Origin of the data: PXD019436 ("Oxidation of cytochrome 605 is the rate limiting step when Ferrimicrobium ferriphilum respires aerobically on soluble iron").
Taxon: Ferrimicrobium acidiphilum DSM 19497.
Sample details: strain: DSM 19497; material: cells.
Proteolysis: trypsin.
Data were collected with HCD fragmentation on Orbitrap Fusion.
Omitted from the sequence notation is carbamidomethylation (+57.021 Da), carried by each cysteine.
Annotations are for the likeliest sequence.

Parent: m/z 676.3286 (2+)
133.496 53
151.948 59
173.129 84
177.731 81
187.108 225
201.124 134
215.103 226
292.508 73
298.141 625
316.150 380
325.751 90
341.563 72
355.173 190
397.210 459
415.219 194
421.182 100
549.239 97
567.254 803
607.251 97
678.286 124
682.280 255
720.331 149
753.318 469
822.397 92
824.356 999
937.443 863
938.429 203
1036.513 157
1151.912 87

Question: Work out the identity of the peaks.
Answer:
y(3) +HAQ	355.173
y(5) +PD	567.254
y(6) +D	682.280
y(7) +A	753.318
y(8) +A	824.356
y(9) +L	937.443
y(10) +V	1036.513
b(2) +DV	215.103
b(3) +T	316.150
b(4) +V	415.219
y(5)-H2O	549.239
b(3)-H2O	298.141
b(4)-H2O	397.210
a(2)	187.108
VT-CO internal	173.129
VT internal	201.124
PDHA internal	421.182

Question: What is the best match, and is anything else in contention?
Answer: DVTVLAADPDHAQ - 99%

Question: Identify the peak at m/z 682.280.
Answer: Ion: y(6). m/z: 682.280. Corresponds to the last 6 residues (DPDHAQ), charge 1+.

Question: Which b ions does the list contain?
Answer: b2, b3 and b4.

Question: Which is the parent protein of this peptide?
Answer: NAD-dependent malic enzyme (FEAC_09470, A0A0D8FVD9), residues 53 to 65.

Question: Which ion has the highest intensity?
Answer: The ion y(8) accounts for m/z 824.356: the last 8 residues (AADPDHAQ), charge 1+.